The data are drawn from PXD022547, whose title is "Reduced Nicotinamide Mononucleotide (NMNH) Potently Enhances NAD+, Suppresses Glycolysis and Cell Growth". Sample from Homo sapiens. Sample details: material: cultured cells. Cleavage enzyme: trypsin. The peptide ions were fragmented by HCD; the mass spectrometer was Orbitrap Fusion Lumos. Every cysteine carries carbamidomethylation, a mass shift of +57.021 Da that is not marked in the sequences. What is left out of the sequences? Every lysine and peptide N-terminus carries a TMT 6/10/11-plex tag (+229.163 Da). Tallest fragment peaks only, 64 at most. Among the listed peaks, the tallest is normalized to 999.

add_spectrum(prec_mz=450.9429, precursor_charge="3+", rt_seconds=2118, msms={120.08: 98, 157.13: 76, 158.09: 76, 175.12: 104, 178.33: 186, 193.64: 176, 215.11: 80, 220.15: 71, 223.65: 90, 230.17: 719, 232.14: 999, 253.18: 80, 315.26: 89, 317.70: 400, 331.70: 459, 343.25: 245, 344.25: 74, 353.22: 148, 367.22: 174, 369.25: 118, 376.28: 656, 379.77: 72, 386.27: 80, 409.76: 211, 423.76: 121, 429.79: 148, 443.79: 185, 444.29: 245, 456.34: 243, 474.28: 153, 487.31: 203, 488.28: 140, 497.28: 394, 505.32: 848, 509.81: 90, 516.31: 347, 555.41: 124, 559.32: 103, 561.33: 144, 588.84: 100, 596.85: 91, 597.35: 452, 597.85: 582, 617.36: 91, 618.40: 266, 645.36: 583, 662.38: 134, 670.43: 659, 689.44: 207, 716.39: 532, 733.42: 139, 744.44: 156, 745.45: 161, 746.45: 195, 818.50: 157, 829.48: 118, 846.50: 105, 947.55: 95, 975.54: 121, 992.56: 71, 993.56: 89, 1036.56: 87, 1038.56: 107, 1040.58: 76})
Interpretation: RFEALEK
Probability correct: 95%
PTMs: only the fixed ones
Elemental formula: C56[13C]8H105N13[15N]2O16
Monoisotopic mass: 1349.8073 Da
Precursor error: -0.3 ppm
Explained intensity: 45%
Backbone bonds with an ion: 5 of 6
Protein: Glutathione S-transferase Mu 3 (GSTM3, P21266)
Organism: Homo sapiens
Peptide ends: one end was not made by the enzyme
Stretches of unproven order: F2-E3
Annotation:
- 376.28: y_1+
- 505.32: y_2+
- 618.40: y_3+
- 689.44: y_4+
- 386.27: b_1+
- 193.64: b_1++
- 662.38: b_3+
- 331.70: b_3++
- 733.42: b_4+
- 367.22: b_4++
- 846.50: b_5+
- 423.76: b_5++
- 975.54: b_6+
- 488.28: b_6++
- 487.31: y_2-H2O+
- 947.55: y_6-H2O+
- 474.28: y_6-H2O++
- 516.31: b_2-NH3+
- 645.36: b_3-NH3+
- 716.39: b_4-NH3+
- 829.48: b_5-NH3+
- 120.08: F immonium
- 230.17: cleaved tag